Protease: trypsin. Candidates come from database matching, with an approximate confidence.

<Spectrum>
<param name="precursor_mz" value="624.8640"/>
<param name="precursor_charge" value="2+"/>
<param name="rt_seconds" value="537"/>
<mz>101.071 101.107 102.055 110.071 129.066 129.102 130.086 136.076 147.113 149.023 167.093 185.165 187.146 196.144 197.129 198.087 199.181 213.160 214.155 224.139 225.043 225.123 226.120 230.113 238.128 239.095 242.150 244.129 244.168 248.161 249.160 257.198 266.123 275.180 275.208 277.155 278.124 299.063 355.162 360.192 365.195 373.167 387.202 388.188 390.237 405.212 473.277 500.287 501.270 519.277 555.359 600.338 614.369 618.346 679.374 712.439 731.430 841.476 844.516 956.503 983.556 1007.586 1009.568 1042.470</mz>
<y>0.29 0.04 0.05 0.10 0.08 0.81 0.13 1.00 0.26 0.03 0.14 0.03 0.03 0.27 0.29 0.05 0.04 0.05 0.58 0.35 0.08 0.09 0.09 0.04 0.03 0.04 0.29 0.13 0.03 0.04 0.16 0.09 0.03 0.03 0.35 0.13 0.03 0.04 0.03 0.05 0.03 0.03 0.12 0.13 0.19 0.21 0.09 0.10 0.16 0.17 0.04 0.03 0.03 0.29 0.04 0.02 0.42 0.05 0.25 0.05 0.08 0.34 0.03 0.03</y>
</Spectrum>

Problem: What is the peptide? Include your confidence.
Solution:
- QLYILVEDKK	99%

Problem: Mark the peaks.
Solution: 136.076 is immonium Y, 129.102 is y1-H2O+, 214.155 is a2+, 731.430 is y6+, 275.208 is y2+, 224.139 is b2-H2O+, 1007.586 is y8+, 618.346 is y5+, 242.150 is b2+, 101.071 is a1+, 147.113 is y1+, 844.516 is y7+, 405.212 is b3+, 390.237 is y3+, 519.277 is y4+, 249.160 is int. LY-CO, 501.270 is b4-NH3+, 130.086 is y1-NH3+, 277.155 is int. LY, 388.188 is b3-NH3+, 244.129 is int. DK, 387.202 is b3-H2O+, 500.287 is b4-H2O+, 225.123 is b2-NH3+, 257.198 is y2-H2O+, 102.055 is immonium E, 213.160 is int. LV, 956.503 is b8-H2O+, 841.476 is b7-H2O+, 101.107 is immonium K, 600.338 is y5-H2O+, 185.165 is int. LV-CO, 712.439 is b6-H2O+